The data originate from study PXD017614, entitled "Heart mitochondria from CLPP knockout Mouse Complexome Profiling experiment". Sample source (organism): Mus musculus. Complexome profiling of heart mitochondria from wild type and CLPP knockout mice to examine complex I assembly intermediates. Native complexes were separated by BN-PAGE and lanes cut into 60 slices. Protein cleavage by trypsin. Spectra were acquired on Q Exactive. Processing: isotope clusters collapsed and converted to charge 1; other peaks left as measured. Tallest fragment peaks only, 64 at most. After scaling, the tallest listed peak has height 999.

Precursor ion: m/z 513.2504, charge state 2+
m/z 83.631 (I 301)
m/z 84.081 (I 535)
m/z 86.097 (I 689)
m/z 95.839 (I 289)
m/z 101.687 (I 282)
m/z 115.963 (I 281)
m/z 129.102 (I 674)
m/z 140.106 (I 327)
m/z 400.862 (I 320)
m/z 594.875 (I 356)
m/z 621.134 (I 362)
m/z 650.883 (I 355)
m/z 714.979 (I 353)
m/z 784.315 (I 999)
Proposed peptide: KLYNNTSW
Confidence: 30%
Fragment matches:
m/z 83.631 (I 301) unknown
m/z 84.081 (I 535) imm(K-NH3)
m/z 86.097 (I 689) imm(L/I)
m/z 95.839 (I 289) unknown
m/z 101.687 (I 282) unknown
m/z 115.963 (I 281) unknown
m/z 129.102 (I 674) unknown
m/z 140.106 (I 327) unknown
m/z 400.862 (I 320) unknown
m/z 594.875 (I 356) unknown
m/z 621.134 (I 362) unknown
m/z 650.883 (I 355) unknown
m/z 714.979 (I 353) unknown
m/z 784.315 (I 999) y(6)